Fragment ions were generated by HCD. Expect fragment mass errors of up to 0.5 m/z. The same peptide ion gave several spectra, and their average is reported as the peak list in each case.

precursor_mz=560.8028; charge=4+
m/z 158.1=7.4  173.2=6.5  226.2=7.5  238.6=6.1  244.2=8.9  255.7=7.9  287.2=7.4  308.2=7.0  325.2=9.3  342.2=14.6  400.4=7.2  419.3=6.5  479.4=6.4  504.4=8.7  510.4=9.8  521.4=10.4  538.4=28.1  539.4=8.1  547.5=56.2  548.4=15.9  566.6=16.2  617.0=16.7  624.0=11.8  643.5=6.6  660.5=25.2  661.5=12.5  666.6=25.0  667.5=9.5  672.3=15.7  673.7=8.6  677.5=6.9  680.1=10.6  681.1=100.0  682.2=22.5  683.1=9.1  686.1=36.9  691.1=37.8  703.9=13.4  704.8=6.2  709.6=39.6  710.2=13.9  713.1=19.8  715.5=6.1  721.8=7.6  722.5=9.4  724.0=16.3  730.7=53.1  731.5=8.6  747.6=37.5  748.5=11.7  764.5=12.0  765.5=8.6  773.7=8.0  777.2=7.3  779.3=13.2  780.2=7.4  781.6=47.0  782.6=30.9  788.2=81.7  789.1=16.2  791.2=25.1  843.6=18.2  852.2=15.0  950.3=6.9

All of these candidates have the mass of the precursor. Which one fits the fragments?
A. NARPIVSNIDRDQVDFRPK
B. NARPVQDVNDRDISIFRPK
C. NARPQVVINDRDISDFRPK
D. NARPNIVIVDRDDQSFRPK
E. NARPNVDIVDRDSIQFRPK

Choice B, NARPVQDVNDRDISIFRPK.

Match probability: 99%
Fragment assignments:
244.2 → y2
400.4 → y3
547.5 → y4
660.5 → y5
747.6 → y6
566.6 → y9++
624.0 → y10++
681.1 → y11++
730.7 → y12++
788.2 → y13++
852.2 → y14++
950.3 → y16++
686.1 → y17+++
709.6 → y18+++
342.2 → b3
538.4 → b5
781.6 → b7
691.1 → b12++
791.2 → b14++
226.2 → y2-H2O
643.5 → y5-NH3
325.2 → b3-NH3
521.4 → b5-NH3
764.5 → b7-NH3
158.1 → a2
510.4 → a5
539.4 → b5 iso1
548.4 → y4 iso1
661.5 → y5 iso1
748.5 → y6 iso1
782.6 → b7 iso1